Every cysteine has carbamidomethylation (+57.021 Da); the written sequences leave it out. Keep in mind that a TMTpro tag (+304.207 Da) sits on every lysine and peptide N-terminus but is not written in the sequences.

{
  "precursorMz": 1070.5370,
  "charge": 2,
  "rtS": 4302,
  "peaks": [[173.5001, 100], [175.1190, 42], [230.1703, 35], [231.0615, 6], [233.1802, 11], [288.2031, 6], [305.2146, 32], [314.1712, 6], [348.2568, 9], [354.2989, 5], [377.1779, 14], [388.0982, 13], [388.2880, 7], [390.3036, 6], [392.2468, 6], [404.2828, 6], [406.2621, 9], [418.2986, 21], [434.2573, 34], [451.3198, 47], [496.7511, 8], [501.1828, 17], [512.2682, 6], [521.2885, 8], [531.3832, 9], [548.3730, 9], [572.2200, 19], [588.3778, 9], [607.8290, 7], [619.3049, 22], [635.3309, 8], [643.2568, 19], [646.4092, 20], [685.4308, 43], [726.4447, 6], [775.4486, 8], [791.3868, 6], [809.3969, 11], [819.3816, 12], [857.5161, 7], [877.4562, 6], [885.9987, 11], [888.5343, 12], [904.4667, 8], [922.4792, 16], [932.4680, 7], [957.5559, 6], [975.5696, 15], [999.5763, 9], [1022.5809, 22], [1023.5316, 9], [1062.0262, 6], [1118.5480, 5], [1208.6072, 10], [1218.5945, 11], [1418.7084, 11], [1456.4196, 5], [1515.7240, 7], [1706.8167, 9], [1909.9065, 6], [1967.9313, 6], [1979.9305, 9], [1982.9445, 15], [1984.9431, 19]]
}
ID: ESNSSLTGQLAELESDR (99%)
Modified residues: only the fixed ones
Elemental formula: C81[13C]7H147N23[15N]2O36
Theoretical neutral mass: 2139.0616 Da
Precursor mass error: -1.0 ppm
Protein: Coiled-coil domain containing 136 (Ccdc136, D4AAR7)
Protein positions: 356-372
Precursor neutral mass: 2139.059 Da
Assigned peaks: 175.1190 (y1) | 434.2573 (b1) | 305.2146 (tag ion) | 619.3049 (y5) | 922.4792 (b6) | 377.1779 (y3) | 819.3816 (y7) | 1218.5945 (y11) | 809.3969 (b5) | 1418.7084 (y13) | 1208.6072 (b9) | 1706.8167 (y16) | 406.2621 (a1) | 1023.5316 (b7) | 904.4667 (b6-H2O) | 635.3309 (b3) | 521.2885 (b2) | 932.4680 (y8) | 1062.0262 (precursor-NH3 2+) | 314.1712 (int(LAE)) | 791.3868 (b5-H2O)

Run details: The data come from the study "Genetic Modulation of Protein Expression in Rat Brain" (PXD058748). Material from Rattus norvegicus was analysed. Sample details: material: whole brain. Proteolytic enzyme: trypsin. The instrument in this experiment was Orbitrap Fusion; ions were fragmented by HCD.